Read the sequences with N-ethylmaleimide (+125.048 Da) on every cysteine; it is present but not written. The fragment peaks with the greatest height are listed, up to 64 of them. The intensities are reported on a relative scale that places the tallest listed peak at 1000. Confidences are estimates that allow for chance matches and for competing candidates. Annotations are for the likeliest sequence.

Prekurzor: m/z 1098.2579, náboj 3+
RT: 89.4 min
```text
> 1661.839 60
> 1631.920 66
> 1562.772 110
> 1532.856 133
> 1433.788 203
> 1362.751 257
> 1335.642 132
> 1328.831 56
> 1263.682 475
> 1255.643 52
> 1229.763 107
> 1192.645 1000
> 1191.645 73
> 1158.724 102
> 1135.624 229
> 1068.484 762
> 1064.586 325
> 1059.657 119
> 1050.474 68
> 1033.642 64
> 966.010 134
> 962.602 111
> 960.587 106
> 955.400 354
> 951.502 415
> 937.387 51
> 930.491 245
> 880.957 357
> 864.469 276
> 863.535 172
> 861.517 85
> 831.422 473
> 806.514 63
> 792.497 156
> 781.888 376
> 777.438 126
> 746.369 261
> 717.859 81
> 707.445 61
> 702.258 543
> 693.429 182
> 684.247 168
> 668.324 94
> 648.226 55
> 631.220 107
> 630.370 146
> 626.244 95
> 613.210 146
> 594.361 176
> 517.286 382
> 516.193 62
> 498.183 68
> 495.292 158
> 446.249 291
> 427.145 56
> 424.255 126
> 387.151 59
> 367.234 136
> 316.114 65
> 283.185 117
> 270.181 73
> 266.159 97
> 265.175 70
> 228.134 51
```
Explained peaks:
- y(2), 283.19
- y(3), 446.25
- y(4), 517.29
- y(5), 630.37
- y(6), 777.44
- y(7), 864.47
- y(8), 951.50
- y(9), 1064.59
- y(10), 1135.62
- y(11), 1192.65
- y(12), 1263.68
- y(13), 1362.75
- y(14), 1433.79
- y(15), 1532.86
- y(16), 1631.92
- b(3), 316.11
- b(5), 516.19
- b(6), 631.22
- b(7), 702.26
- b(10), 955.40
- b(11), 1068.48
- b(14), 1335.64
- b(17), 1562.77
- b(18), 1661.84
- y(2)-H2O, 265.18
- y(2)-NH3, 266.16
- b(4)-H2O, 427.15
- b(5)-H2O, 498.18
- b(6)-H2O, 613.21
- b(7)-H2O, 684.25
- b(10)-H2O, 937.39
- b(11)-H2O, 1050.47
- internal-VGA, 228.13
- internal-GVI, 270.18
- internal-PGVI, 367.23
- internal-GEEA, 387.15
- internal-PGIVG, 424.26
- internal-PGIVGA, 495.29
Candidates, best first:
- EGEEADAPGVIPGIVGAVVVAVAGAISSFIAYQK(+8), probability 99%
Modified residues: a heavy SILAC label on K34 | Chemical formula: C143[13C]6H238N34[15N]2O47 | Monoisotopic mass: 3291.7482 Da | Precursor mass error: +1.1 ppm | Backbone bonds with an ion: 23 of 33 | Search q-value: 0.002 | Order not shown by the fragments: E1-E3, E4-A5, P8-V10, P12-I14, V15-A17, Q33-K34

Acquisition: Proteolytic enzyme: trypsin. Acquisition: HCD on Q Exactive HF.